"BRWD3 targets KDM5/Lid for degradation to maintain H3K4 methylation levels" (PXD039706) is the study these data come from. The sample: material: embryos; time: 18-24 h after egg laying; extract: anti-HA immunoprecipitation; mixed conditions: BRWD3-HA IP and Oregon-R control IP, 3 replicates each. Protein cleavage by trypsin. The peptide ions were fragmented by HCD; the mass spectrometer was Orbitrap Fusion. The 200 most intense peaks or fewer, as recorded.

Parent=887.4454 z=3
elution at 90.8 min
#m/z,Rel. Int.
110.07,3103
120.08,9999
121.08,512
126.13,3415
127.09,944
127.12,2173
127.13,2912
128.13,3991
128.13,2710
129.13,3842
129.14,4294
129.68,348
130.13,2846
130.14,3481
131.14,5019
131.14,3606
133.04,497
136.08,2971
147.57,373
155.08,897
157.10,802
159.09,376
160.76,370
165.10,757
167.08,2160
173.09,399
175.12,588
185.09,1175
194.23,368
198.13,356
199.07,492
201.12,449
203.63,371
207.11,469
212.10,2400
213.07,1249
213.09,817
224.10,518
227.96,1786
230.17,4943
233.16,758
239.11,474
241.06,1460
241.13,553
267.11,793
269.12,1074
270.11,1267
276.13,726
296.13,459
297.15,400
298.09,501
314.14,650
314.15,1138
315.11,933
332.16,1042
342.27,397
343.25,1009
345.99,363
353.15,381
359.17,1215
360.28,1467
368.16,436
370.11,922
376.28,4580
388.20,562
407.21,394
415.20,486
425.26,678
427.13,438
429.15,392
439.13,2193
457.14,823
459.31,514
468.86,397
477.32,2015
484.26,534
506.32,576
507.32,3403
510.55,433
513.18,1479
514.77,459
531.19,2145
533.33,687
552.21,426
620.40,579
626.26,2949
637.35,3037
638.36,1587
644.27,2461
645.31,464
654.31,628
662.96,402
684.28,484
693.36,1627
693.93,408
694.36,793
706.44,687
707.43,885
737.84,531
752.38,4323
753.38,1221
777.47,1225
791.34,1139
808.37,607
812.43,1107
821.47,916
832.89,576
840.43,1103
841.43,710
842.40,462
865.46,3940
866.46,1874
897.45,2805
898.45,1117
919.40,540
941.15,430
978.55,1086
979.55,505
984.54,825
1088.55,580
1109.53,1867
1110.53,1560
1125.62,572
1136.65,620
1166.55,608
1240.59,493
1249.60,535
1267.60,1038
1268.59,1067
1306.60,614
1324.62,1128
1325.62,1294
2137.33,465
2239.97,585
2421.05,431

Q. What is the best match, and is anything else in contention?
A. (+229.16)-IW(+3.99)C(+57.02)FGPDGTGPNFILDC(+57.02)TK(+229.16)
Reliability: fairly confident, 90%
Runners-up: none in contention

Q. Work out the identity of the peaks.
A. 120.08 -> imm(F), 121.08 -> imm(F) M+1, 126.13 -> tag reporter, 127.12 -> tag reporter, 127.13 -> tag reporter, 128.13 -> tag reporter, 128.13 -> tag reporter, 129.13 -> tag reporter, 129.14 -> tag reporter, 130.13 -> tag reporter, 130.14 -> tag reporter, 131.14 -> tag reporter, 131.14 -> tag reporter, 133.04 -> imm(C(cam)), 159.09 -> imm(W), 230.17 -> tag ion, 269.12 -> int GPN, 270.11 -> int GPD, 343.25 -> b1, 359.17 -> int PNF, 376.28 -> y1, 459.31 -> y2-H2O, 477.32 -> y2, 533.33 -> b2, 637.35 -> y3, 638.36 -> y3 M+1, 693.36 -> b3, 694.36 -> b3 M+1, 752.38 -> y4, 753.38 -> y4 M+1, 812.43 -> a4, 840.43 -> b4, 841.43 -> b4 M+1, 865.46 -> y5, 866.46 -> y5 M+1, 897.45 -> b5, 898.45 -> b5 M+1, 978.55 -> y6, 979.55 -> y6 M+1, 1109.53 -> b7, 1110.53 -> b7 M+1, 1125.62 -> y7, 1166.55 -> b8, 1267.60 -> b9, 1268.59 -> b9 M+1, 1306.60 -> b10-H2O, 1324.62 -> b10, 1325.62 -> b10 M+1